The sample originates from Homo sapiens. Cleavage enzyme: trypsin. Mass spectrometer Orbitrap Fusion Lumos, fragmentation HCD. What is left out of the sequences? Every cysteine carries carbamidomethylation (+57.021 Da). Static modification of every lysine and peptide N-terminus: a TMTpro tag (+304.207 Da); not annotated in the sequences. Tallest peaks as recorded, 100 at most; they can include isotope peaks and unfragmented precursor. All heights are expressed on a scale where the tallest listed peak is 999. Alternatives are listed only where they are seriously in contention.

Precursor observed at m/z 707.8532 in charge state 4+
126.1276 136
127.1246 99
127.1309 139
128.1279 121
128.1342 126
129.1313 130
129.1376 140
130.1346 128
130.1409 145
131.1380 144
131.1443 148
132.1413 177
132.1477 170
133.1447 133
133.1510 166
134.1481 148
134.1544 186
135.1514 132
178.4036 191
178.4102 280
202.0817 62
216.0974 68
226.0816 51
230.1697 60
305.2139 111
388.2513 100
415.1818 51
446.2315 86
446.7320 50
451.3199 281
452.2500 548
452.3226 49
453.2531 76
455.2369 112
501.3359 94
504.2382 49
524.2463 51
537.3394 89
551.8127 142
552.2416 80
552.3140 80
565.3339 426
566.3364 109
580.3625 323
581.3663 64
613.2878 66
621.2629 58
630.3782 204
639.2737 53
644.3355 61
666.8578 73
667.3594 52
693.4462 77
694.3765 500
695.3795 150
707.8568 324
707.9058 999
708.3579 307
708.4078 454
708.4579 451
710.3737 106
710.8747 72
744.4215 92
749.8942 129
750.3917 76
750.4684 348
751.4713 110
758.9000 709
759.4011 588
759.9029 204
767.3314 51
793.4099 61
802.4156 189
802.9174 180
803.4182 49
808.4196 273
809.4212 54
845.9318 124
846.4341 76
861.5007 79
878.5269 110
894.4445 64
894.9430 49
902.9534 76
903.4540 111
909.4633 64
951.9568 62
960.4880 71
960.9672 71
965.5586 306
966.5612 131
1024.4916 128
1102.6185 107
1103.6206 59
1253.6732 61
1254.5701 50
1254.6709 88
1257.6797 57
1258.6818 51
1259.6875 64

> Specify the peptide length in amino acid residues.
20 residues in total.

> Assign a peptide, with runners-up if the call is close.
M(+15.99)LENTDNSSPSTEHSQGLEK
Conf.: confident, 99%

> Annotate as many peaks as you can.
758.9000 -> y11++; 759.4011 -> y11++ 13C; 452.2500 -> b1; 694.3765 -> b3; 565.3339 -> b2; 750.4684 -> y4; 707.8568 -> precursor++++; 580.3625 -> y2; 965.5586 -> y6; 451.3199 -> y1; 808.4196 -> b4; 759.9029 -> y11++ 13C2; 630.3782 -> b3-CH4SO; 802.4156 -> y12++; 134.1544 -> reporter ion; 802.9174 -> y12++ 13C; 132.1413 -> reporter ion; 132.1477 -> reporter ion; 133.1510 -> reporter ion; 695.3795 -> b3 13C; 131.1443 -> reporter ion; 134.1481 -> reporter ion; 130.1409 -> reporter ion; 131.1380 -> reporter ion; 551.8127 -> y7++; 129.1376 -> reporter ion; 127.1309 -> reporter ion; 126.1276 -> reporter ion; 133.1447 -> reporter ion; 135.1514 -> reporter ion; 966.5612 -> y6 13C; 129.1313 -> reporter ion; 749.8942 -> y11-H2O++; 1024.4916 -> b6; 130.1346 -> reporter ion; 128.1342 -> reporter ion; 845.9318 -> y13++; 128.1279 -> reporter ion; 305.2139 -> cleaved tag; 903.4540 -> y14++ 13C; 878.5269 -> y5; 751.4713 -> y4 13C; 566.3364 -> b2 13C; 1102.6185 -> y7; 710.3737 -> y10++; 127.1246 -> reporter ion; 501.3359 -> b2-CH4SO; 744.4215 -> b4-CH4SO; 537.3394 -> a2; 552.3140 -> y7++ 13C; 552.2416 -> internal PSTEH; 861.5007 -> y5-NH3; 693.4462 -> y3; 750.3917 -> y11-H2O++ 13C; 453.2531 -> b1 13C; 902.9534 -> y14++; 846.4341 -> y13++ 13C; 666.8578 -> y9++; 710.8747 -> y10++ 13C; 216.0974 -> internal NT; 909.4633 -> b5; 894.4445 -> y14-NH3++; 581.3663 -> y2 13C; 951.9568 -> y15-NH3++; 202.0817 -> internal NS; 793.4099 -> y12-H2O++; 1103.6206 -> y7 13C; 809.4212 -> b4 13C; 639.2737 -> internal PSTEHS; 667.3594 -> y9++ 13C; 415.1818 -> internal PSTE; 452.3226 -> y1 13C; 803.4182 -> y12++ 13C2; 894.9430 -> y14-NH3++ 13C

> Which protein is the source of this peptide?
Zinc finger CCCH-type antiviral protein 1-like (ZC3HAV1L, Q96H79), residues 249 to 268.

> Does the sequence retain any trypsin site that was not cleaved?
No, none.